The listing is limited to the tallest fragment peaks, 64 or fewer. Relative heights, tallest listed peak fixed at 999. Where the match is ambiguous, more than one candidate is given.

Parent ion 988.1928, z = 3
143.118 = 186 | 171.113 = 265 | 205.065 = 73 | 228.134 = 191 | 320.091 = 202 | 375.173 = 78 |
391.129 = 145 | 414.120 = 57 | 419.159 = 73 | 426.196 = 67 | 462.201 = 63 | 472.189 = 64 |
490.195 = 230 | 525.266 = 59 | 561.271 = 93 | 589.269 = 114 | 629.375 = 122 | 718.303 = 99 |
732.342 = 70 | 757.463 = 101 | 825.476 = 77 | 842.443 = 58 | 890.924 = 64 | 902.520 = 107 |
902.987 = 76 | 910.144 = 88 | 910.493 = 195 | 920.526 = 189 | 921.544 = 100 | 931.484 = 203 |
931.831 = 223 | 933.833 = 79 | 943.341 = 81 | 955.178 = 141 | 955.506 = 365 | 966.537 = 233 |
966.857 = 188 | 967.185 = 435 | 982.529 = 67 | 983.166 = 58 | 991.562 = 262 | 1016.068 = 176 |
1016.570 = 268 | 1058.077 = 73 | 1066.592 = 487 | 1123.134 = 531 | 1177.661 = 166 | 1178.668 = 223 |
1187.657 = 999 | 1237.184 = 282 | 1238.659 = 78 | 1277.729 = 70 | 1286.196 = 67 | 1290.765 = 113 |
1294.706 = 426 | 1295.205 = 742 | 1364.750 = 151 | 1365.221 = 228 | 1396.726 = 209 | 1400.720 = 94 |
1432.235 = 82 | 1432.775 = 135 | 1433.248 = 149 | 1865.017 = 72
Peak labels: y21^2 = 1187.657; y23^2 iso1 = 1295.205; y20^2 = 1123.134; y19^2 = 1066.592; prec-CH4SO^3 iso1 = 967.185; y23^2 = 1294.706; y22^2 = 1237.184; y18^2 iso1 = 1016.570; b2 = 171.113; y9 = 991.562; y17^2 = 966.537; b5 = 490.195; y21-H2O^2 = 1178.668; y25^2 = 1396.726; y25^3 = 931.484; int GM(ox)D = 320.091; b3 = 228.134; y8 = 920.526; prec-CH4SO^3 = 966.857; a2 = 143.118; y18^2 = 1016.068; y11 = 1177.661; int AGM(ox)D = 391.129; y6 = 629.375; b6 = 589.269; y12 = 1290.765; y7 = 757.463; b7 = 718.303; a6 = 561.271; y26^2 = 1432.235; b4 = 375.173; int GM(ox)DV = 419.159; int GM(ox) = 205.065; y19-NH3^2 = 1058.077; y23-NH3^2 = 1286.196; b5-CH4SO = 426.196; prec-NH3^3 = 982.529; b5-H2O = 472.189; a5 = 462.201; b6-CH4SO = 525.266
Sequences that fit: {"VAGM(ox)DVELTVEERNLLSVAYKNVIGAR": "confident, 99%"}
PTMs: oxidation on M4
Calculated mass: 2961.5594 Da
Error: -0.9 ppm
Matched intensity: 75%
Backbone bonds with an ion: 16 of 26
Organism: Homo sapiens

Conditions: Sample species: Homo sapiens. The sample was digested using trypsin. Peptide fragmentation: HCD.